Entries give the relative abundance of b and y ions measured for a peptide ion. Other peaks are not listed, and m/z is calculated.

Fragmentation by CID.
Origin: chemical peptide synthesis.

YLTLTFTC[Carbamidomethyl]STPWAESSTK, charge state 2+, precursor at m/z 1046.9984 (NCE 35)
335.193|18 [y3], 378.202|30 [b3], 422.225|91 [y4], 491.286|12 [b4],
503.746|2 [y9++], 547.262|11 [y10++], 551.267|84 [y5], 592.334|34 [b5],
622.304|114 [y6], 627.277|5 [y11++], 677.801|17 [y12++], 739.403|34 [b6],
751.335|17 [y13++], 801.859|25 [y14++], 808.384|26 [y7], 840.450|50 [b7],
858.401|50 [y15++], 905.436|999 [y8], 908.925|110 [y16++], 965.467|28 [y17++],
1000.481|40 [b8], 1006.484|325 [y9], 1087.513|22 [b9], 1093.516|363 [y10],
1188.561|72 [b10], 1253.547|455 [y11], 1285.613|4 [b11], 1354.594|625 [y12],
1471.693|22 [b12], 1501.663|400 [y13], 1542.730|23 [b13], 1602.710|273 [y14],
1671.772|48 [b14], 1715.795|37 [y15], 1758.804|16 [b15], 1816.842|13 [y16],
1845.836|9 [b16], 1929.926|10 [y17], 1946.884|6 [b17]

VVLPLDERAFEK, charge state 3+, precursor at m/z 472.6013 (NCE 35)
147.113|1 [y1], 199.144|121 [b2], 212.116|1 [y3++], 276.155|1 [y2],
312.228|33 [b3], 325.685|2 [y5++], 390.206|82 [y6++], 409.281|1 [b4],
423.224|1 [y3], 447.719|1 [y7++], 461.771|1 [b8++], 494.261|1 [y4],
504.261|3 [y8++], 522.365|1 [b5], 552.788|437 [y9++], 570.824|1 [b10++],
609.330|999 [y10++], 635.346|2 [b11++], 637.392|14 [b6], 650.362|1 [y5],
658.864|110 [y11++], 766.435|1 [b7], 779.405|3 [y6], 894.432|1 [y7],
1007.516|1 [y8], 1104.568|1 [y9]

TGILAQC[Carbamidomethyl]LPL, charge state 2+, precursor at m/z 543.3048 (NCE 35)
159.076|8 [b2], 229.155|479 [y2], 272.160|54 [b3], 342.239|36 [y3],
385.245|113 [b4], 456.282|251 [b5], 502.269|99 [y4], 584.340|72 [b6],
630.328|281 [y5], 701.365|219 [y6], 744.371|32 [b7], 814.449|38 [y7],
857.455|999 [b8], 927.533|3 [y8], 954.508|42 [b9]

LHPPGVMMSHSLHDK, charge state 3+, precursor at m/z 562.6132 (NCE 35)
200.103|1 [y3++], 223.132|14 [b4++], 251.150|136 [b2], 262.140|2 [y2],
300.161|1 [y5++], 301.176|3 [b6++], 348.203|4 [b3], 399.199|3 [y3],
412.206|2 [y7++], 432.217|3 [b8++], 445.256|2 [b4], 475.733|4 [b9++],
477.727|10 [y8++], 502.277|5 [b5], 512.283|6 [y4], 543.247|8 [y9++],
544.262|55 [b10++], 587.778|3 [b11++], 592.781|1 [y10++], 599.315|6 [y5],
601.346|2 [b6], 644.320|1 [b12++], 669.818|13 [y12++], 712.850|8 [b13++],
718.345|999 [y13++], 732.386|3 [b7], 736.374|3 [y6], 770.363|14 [b14++],
786.874|7 [y14++], 823.406|2 [y7], 863.427|3 [b8], 950.459|1 [b9],
954.446|2 [y8], 1085.487|1 [y9], 1174.550|1 [b11], 1241.577|1 [y11],
1287.634|1 [b12], 1338.629|1 [y12]

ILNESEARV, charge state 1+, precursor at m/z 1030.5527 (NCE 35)
341.218|31 [b3], 345.224|559 [y3], 470.261|61 [b4], 474.267|53 [y4],
557.293|29 [b5], 561.299|978 [y5], 686.336|76 [b6], 690.342|134 [y6],
757.373|114 [b7], 804.385|119 [y7], 913.474|999 [b8], 917.469|91 [y8]

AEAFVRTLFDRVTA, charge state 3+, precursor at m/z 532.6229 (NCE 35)
191.103|21 [y2], 201.087|375 [b2], 272.124|146 [b3], 281.153|1 [y5++],
290.171|5 [y3], 337.685|68 [b6++], 354.687|140 [y6++], 388.208|45 [b7++],
411.229|42 [y7++], 419.193|87 [b4], 444.751|679 [b8++], 446.272|103 [y4],
461.753|51 [y8++], 518.261|181 [b5], 518.285|181 [b9++], 539.804|206 [y9++],
561.299|152 [y5], 575.798|18 [b10++], 589.338|431 [y10++], 653.849|60 [b11++],
662.872|689 [y11++], 674.362|53 [b6], 703.383|248 [b12++], 708.367|999 [y6],
753.907|380 [b13++], 762.912|159 [y13++], 775.410|68 [b7], 821.452|27 [y7],
888.494|68 [b8], 922.499|45 [y8], 1035.562|1 [b9], 1078.600|1 [y9],
1150.589|1 [b10]

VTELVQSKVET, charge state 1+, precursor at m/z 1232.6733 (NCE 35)
443.250|63 [b4], 476.271|32 [y4], 542.318|132 [b5], 563.304|83 [y5],
670.377|85 [b6], 691.362|60 [y6], 757.409|136 [b7], 790.430|47 [y7],
885.504|196 [b8], 903.515|41 [y8], 984.572|999 [b9], 1032.557|15 [y9],
1113.615|841 [b10], 1133.605|15 [y10]

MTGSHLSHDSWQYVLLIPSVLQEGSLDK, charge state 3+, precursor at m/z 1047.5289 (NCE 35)
375.224|30 [y3], 377.149|1 [b4], 426.195|2 [b8++], 445.235|2 [y8++],
462.256|4 [y4], 483.709|2 [b9++], 519.277|6 [y5], 527.225|7 [b10++],
538.285|2 [y10++], 586.812|1 [y11++], 643.354|3 [y12++], 648.320|9 [y6],
684.294|6 [b12++], 714.324|2 [b7], 756.438|8 [y14++], 776.378|20 [y7],
815.359|51 [b14++], 851.383|5 [b8], 871.901|61 [b15++], 887.503|3 [y16++],
889.463|84 [y8], 928.443|342 [b16++], 951.533|15 [y17++], 966.410|6 [b9],
984.985|999 [b17++], 988.531|7 [y9], 1033.512|20 [b18++], 1075.563|24 [y10],
1126.562|5 [b20++], 1145.602|7 [y20++], 1172.616|543 [y11], 1183.104|24 [b21++],
1239.521|1 [b11], 1257.647|11 [y22++], 1285.700|76 [y12], 1311.655|10 [b23++],
1340.165|39 [b24++], 1367.580|15 [b12], 1382.719|5 [y24++], 1383.681|67 [b25++],
1398.784|24 [y13], 1426.235|1 [y25++], 1440.224|83 [b26++], 1454.746|2 [y26++],
1497.737|14 [b27++], 1511.868|11 [y14], 1530.643|2 [b13], 1610.936|5 [y15],
1742.796|2 [b15], 1774.000|1 [y16], 1855.880|3 [b16], 1902.058|1 [y17],
1968.964|4 [b17]

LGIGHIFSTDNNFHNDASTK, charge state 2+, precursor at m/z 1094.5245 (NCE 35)
335.193|24 [y3], 406.230|146 [y4], 478.277|179 [b5], 521.257|72 [y5],
521.272|72 [b10++], 578.293|15 [b11++], 591.361|428 [b6], 631.773|8 [y11++],
635.299|197 [y6], 635.315|197 [b12++], 682.297|4 [y12++], 708.849|8 [b13++],
738.430|340 [b7], 772.358|278 [y7], 777.378|7 [b14++], 799.348|11 [y14++],
825.462|122 [b8], 834.400|39 [b15++], 855.890|34 [y15++], 891.913|109 [b16++],
919.427|135 [y8], 924.419|168 [y16++], 926.509|121 [b9], 927.432|205 [b17++],
952.930|363 [y17++], 970.948|95 [b18++], 1009.472|166 [y18++], 1021.472|155 [b19++],
1033.470|100 [y9], 1037.983|70 [y19++], 1041.536|635 [b10], 1147.513|633 [y10],
1155.579|136 [b11], 1262.540|165 [y11], 1269.622|118 [b12], 1363.587|281 [y12],
1416.691|291 [b13], 1450.619|591 [y13], 1553.750|296 [b14], 1597.688|999 [y14],
1667.792|143 [b15], 1710.772|271 [y15], 1782.819|420 [b16], 1853.857|134 [b17],
1904.852|9 [y17], 1940.889|4 [b18]

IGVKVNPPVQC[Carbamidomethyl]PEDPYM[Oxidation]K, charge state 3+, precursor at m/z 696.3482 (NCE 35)
229.109|4 [y3++], 249.176|3 [b5++], 270.181|11 [b3], 277.636|3 [y4++],
294.148|44 [y2], 306.197|2 [b6++], 335.149|2 [y5++], 354.724|57 [b7++],
398.276|21 [b4], 403.250|121 [b8++], 448.197|414 [y7++], 452.784|138 [b9++],
457.212|18 [y3], 497.345|40 [b5], 516.814|228 [b10++], 528.212|462 [y8++],
554.264|360 [y4], 592.242|367 [y9++], 596.829|581 [b11++], 611.388|560 [b6],
641.776|37 [y10++], 645.355|52 [b12++], 669.291|170 [y5], 690.302|2 [y11++],
708.440|71 [b7], 709.877|58 [b13++], 738.828|900 [y12++], 767.390|389 [b14++],
795.850|41 [y13++], 798.334|44 [y6], 805.493|37 [b8], 815.917|22 [b15++],
845.384|34 [y14++], 895.387|999 [y7], 897.448|155 [b16++], 904.561|325 [b9],
909.432|52 [y15++], 958.966|22 [y16++], 970.966|227 [b17++], 987.477|37 [y17++],
1032.620|169 [b10], 1055.417|402 [y8], 1183.476|107 [y9], 1192.651|129 [b11],
1282.544|17 [y10], 1289.703|1 [b12], 1379.597|8 [y11], 1689.761|1 [y14]

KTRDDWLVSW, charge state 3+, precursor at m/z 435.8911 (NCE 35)
205.097|128 [y1], 230.150|1 [b2], 251.143|4 [b4++], 292.129|233 [y2],
308.656|7 [b5++], 386.251|1 [b3], 391.198|11 [y3], 401.696|4 [b6++],
458.238|57 [b7++], 504.282|1 [y4], 507.772|999 [b8++], 538.762|1 [y8++],
551.288|976 [b9++], 589.285|9 [y9++], 616.305|1 [b5], 690.361|1 [y5],
802.384|1 [b6], 805.388|1 [y6], 915.468|1 [b7], 1014.537|1 [b8]

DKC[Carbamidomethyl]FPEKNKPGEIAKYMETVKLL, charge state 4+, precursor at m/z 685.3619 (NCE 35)
244.129|35 [b2], 245.186|111 [y2], 276.118|13 [b4++], 287.202|17 [y5++],
340.492|12 [b8+++], 373.281|86 [y3], 383.190|37 [b9+++], 389.165|10 [b6++],
399.230|27 [y10+++], 404.160|95 [b3], 415.541|15 [b10+++], 417.244|23 [y7++],
453.213|34 [b7++], 472.349|90 [y4], 477.563|26 [b12+++], 479.939|19 [y12+++],
498.775|44 [y8++], 510.234|73 [b8++], 515.257|28 [b13+++], 531.297|182 [y14+++],
551.228|134 [b4], 562.823|45 [y9++], 573.397|149 [y5], 574.282|490 [b9++],
581.635|135 [b15+++], 598.341|232 [y10++], 622.808|119 [b10++], 635.989|579 [b16+++],
648.281|869 [b5], 651.319|85 [b11++], 654.883|241 [y11++], 679.669|33 [b17+++],
697.722|53 [y18+++], 702.440|131 [y6], 715.840|118 [b12++], 719.405|58 [y12++],
722.683|177 [b18+++], 747.915|98 [y13++], 756.366|208 [b19+++], 772.382|169 [b13++],
777.324|141 [b6], 779.096|330 [y20+++], 789.389|304 [b20+++], 796.442|568 [y14++],
807.901|67 [b14++], 832.439|999 [y21+++], 833.480|213 [y7], 860.489|100 [y15++],
869.782|354 [b22+++], 871.948|372 [b15++], 905.419|257 [b7], 917.511|91 [y16++],
953.480|98 [b16++], 981.558|21 [y17++], 996.543|117 [y8], 1019.461|83 [b8],
1046.080|28 [y18++], 1083.522|49 [b18++], 1094.606|50 [y19++], 1124.638|45 [y9],
1134.045|34 [b19++], 1147.556|69 [b9], 1183.580|148 [b20++], 1195.676|11 [y10],
1244.609|4 [b10], 1301.631|3 [b11], 1430.673|2 [b12], 1591.876|3 [y14]

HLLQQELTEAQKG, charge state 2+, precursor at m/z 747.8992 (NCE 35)
251.150|345 [b2], 317.164|11 [y6++], 332.193|30 [y3], 364.234|104 [b3],
375.201|31 [b6++], 403.230|191 [y4], 431.743|30 [b7++], 438.227|337 [y8++],
482.267|56 [b8++], 492.293|150 [b4], 502.256|394 [y9++], 532.273|163 [y5],
566.286|38 [y10++], 582.306|106 [b10++], 620.352|136 [b5], 622.828|39 [y11++],
633.320|261 [y6], 646.336|45 [b11++], 679.370|62 [y12++], 710.383|112 [b12++],
749.394|3 [b6], 862.478|337 [b7], 875.447|168 [y8], 963.526|235 [b8],
1003.505|226 [y9], 1092.568|393 [b9], 1131.564|281 [y10], 1163.605|341 [b10],
1244.648|999 [y11], 1291.664|608 [b11], 1357.732|121 [y12]

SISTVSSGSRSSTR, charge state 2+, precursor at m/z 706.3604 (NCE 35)
201.123|121 [b2], 276.167|112 [y2], 288.155|182 [b3], 363.199|143 [y3],
375.696|163 [y7++], 389.203|118 [b4], 419.212|175 [y8++], 450.231|732 [y4],
462.728|250 [y9++], 488.271|97 [b5], 512.263|401 [y10++], 562.786|528 [y11++],
575.304|110 [b6], 606.302|999 [y12++], 606.332|999 [y5], 619.305|128 [b13++],
662.336|148 [b7], 662.844|148 [y13++], 693.364|118 [y6], 719.357|11 [b8],
750.385|240 [y7], 806.389|14 [b9], 837.417|202 [y8], 924.449|472 [y9],
962.490|720 [b10], 1023.518|176 [y10], 1049.522|193 [b11], 1124.565|37 [y11],
1136.554|188 [b12], 1211.597|122 [y12], 1237.602|928 [b13]